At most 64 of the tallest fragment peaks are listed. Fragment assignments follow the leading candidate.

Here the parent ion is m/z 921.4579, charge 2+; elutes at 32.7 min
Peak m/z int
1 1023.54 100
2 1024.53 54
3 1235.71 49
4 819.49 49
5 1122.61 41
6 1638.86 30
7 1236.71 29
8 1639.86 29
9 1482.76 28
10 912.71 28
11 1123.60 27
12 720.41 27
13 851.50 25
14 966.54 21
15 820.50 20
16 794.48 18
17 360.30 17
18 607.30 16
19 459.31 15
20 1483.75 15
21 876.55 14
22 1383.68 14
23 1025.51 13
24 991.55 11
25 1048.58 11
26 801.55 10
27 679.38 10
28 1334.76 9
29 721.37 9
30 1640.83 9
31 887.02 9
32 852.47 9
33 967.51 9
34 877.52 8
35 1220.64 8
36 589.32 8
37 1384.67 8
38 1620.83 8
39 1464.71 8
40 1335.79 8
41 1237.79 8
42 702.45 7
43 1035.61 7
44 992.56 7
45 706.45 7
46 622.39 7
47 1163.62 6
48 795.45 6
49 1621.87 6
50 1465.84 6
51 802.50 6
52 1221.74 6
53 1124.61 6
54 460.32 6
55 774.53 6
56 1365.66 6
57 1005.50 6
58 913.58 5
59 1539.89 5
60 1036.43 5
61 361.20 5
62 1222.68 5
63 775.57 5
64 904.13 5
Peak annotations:
mz,ion
360.30,y4
459.31,y5
622.39,y6
679.38,y7
794.48,y8
851.50,y9
966.54,y10
1023.54,y11
1122.61,y12
1235.71,y13
1334.76,y14
607.30,b5
720.41,b6
819.49,b7
876.55,b8
991.55,b9
1048.58,b10
1163.62,b11
1220.64,b12
1383.68,b13
1482.76,b14
1539.89,b15
1638.86,b16
1005.50,y11-H2O
589.32,b5-H2O
702.45,b6-H2O
801.55,b7-H2O
1365.66,b13-H2O
1464.71,b14-H2O
1620.83,b16-H2O
912.71,p-H2O 2+
361.20,y4 isotope
460.32,y5 isotope
721.37,b6 isotope
795.45,y8 isotope
820.50,b7 isotope
852.47,y9 isotope
877.52,b8 isotope
967.51,y10 isotope
992.56,b9 isotope
1024.53,y11 isotope
1123.60,y12 isotope
1221.74,b12 isotope
1236.71,y13 isotope
1335.79,y14 isotope
1384.67,b13 isotope
1483.75,b14 isotope
1639.86,b16 isotope
Proposed peptides: {"FSC(cam)LVIVGDGN(deam)GYVGVGK": "near certain"}
Formula: C82H128N20O26S | Precursor mass error: -0.9 ppm | Backbone bonds with an ion: 13 of 17 | Source protein: Small ribosomal subunit protein uS5 (rpsE, A0A0U3F725) | Location: 35-52 | Stretches of unproven order: F1-L4, G17-K18

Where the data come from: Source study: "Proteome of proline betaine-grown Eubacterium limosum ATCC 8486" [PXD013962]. The sample was obtained from Eubacterium limosum. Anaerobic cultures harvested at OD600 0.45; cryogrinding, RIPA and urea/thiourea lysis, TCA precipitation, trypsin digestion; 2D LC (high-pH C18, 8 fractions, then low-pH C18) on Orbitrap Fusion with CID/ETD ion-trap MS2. Sample details: strain: ATCC 8486; material: cells; medium: defined medium with 50 mM proline betaine; treatment: growth substrate proline betaine. Cleaved with trypsin. Acquisition instrument: Orbitrap Fusion. Fragments were measured at unit resolution, so match them within 0.5 m/z.